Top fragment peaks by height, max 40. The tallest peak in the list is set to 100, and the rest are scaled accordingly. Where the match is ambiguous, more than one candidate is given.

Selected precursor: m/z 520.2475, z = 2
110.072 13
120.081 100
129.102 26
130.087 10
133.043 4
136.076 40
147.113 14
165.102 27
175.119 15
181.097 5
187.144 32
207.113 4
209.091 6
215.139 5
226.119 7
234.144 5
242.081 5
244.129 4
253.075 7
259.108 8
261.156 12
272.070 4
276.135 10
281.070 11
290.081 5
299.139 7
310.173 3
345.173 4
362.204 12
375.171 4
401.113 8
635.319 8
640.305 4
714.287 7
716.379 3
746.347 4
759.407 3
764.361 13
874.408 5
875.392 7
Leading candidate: FQEC[Carbamidomethyl]LTNK
Confidence: confident
Modifications: carbamidomethylation on C4
Chemical formula: C44H70N12O15S
Calculated mass: 1038.4804 Da
Precursor mass error: +0.0 ppm
Matched intensity: 61%
Cleavage: one end was not made by the enzyme
Peak identities: 147.113: y_1; 261.156: y_2; 362.204: y_3; 635.319: y_5; 764.361: y_6; 276.135: b_2; 129.102: y_1-18; 130.087: y_1-17; 244.129: y_2-17; 746.347: y_6-18; 874.408: y_7-18; 875.392: y_7-17; 259.108: b_2-17; 187.144: internal-LT-28; 215.139: internal-LT; 272.070: internal-EC[Carbamidomethyl]-18; 290.081: internal-EC[Carbamidomethyl]; 375.171: internal-C[Carbamidomethyl]LT; 120.081: immonium F; 133.043: immonium C(cam)

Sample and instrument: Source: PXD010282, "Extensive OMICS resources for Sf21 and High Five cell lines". The study covers Spodoptera frugiperda and Trichoplusia ni. The sample: strain: Sf21; material: cells; extract: tryptic peptides, high pH reversed-phase prefractionated; method: MaxQuant Andromeda peak list, HCD FTMS. The digest was prepared with trypsin. Charge deconvolution was applied to those fragments whose charge was readable.